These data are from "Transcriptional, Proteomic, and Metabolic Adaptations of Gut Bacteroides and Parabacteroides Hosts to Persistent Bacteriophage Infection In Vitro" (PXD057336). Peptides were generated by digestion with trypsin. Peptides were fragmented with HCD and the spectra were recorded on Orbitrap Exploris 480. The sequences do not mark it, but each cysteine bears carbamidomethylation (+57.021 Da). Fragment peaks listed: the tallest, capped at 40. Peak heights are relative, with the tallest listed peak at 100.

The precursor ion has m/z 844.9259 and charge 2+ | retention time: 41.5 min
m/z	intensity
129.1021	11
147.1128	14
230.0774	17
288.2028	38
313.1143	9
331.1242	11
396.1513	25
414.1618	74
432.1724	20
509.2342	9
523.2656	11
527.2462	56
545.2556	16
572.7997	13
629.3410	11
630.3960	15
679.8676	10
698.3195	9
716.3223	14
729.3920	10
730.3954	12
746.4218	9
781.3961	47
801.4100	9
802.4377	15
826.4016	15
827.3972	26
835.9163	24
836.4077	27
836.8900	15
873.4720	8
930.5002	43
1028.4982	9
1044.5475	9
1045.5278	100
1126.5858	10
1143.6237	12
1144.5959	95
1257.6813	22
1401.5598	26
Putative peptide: DNTTIVN[Deamidated]GAGDKQNIK, 0.99
PTMs: deamidation on N7
Formula: C69H117N21O28
Mass error: -0.3 ppm
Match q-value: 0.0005
Protein: Chaperonin GroEL (groL, A0A139LU47)
Protein positions: 328-343
Neutral mass: 1687.837 Da
Order not shown by the fragments: D1-N2, G10-D11, K12-I15
Assigned peaks: y1-H2O = 129.10, y1 = 147.11, b2 = 230.08, b3-H2O = 313.11, b3 = 331.12, b4-H2O = 414.16, b4 = 432.17, y10 2+ = 523.27, b5-H2O = 527.25, b5 = 545.26, y11 2+ = 572.80, y12 2+ = 629.34, y5 = 630.40, y13 2+ = 679.87, y14 2+ = 730.40, y7 = 802.44, precursor-H2O 2+ = 835.92, precursor-NH3 2+ = 836.41, y8 = 873.47, y9 = 930.50, y10-NH3 = 1028.50, y10 = 1045.53, y11-H2O = 1126.59, y11 = 1144.60, y12 = 1257.68